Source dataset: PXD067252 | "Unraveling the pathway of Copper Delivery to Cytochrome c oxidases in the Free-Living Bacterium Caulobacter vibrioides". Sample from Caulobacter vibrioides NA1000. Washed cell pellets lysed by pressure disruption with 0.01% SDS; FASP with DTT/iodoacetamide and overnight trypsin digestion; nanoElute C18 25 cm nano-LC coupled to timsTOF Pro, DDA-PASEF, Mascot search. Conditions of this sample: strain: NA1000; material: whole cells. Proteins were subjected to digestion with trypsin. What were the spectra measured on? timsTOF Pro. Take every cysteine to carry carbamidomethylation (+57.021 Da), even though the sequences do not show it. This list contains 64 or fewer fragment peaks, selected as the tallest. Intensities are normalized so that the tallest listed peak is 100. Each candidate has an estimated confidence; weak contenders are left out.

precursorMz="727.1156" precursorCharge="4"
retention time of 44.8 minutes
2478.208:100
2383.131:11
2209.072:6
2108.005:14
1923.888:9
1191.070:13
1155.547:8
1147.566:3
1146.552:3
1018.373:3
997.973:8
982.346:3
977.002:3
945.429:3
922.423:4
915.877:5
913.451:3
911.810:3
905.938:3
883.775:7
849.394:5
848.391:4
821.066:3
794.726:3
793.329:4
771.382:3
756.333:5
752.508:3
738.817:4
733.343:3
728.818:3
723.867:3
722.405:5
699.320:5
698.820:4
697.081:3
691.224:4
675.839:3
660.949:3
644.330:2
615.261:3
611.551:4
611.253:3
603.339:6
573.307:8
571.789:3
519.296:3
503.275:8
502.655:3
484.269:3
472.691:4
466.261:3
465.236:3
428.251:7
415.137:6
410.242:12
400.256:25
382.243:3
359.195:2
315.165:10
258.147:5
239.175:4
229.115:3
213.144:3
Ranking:
#1 GLSGLPATTIADIIADHEAHFSDAQAAGR [99%]
Mods: none
Chemical formula: C125H197N37O43
Monoisotopic mass: 2904.4366 Da
Error: -1.1 ppm
Intensity explained: 60%
Bond coverage: 14 of 28
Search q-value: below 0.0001
From protein: Conserved hypothetical membrane protein (CCNA_03520, A0A0H3CCG6)
Species: Caulobacter vibrioides
Residues whose order the peaks leave open: G1-S3, D12-I13, I14-A15, H17-H20, F21-D23, A24-R29
Assignments: 2478.208 -> y24 | 400.256 -> a5 | 2108.005 -> y20 | 1191.070 -> y23^2 | 410.242 -> b5-H2O | 315.165 -> b4 | 1923.888 -> y18 | 997.973 -> y19^2 | 573.307 -> y6 | 1155.547 -> y22^2 | 428.251 -> b5 | 2209.072 -> y21 | 756.333 -> y14^2 | 699.320 -> y13^2 M+1 | 258.147 -> b3 | 848.391 -> y16^2 | 698.820 -> y13^2 | 922.423 -> y9 | 1146.552 -> y22-H2O^2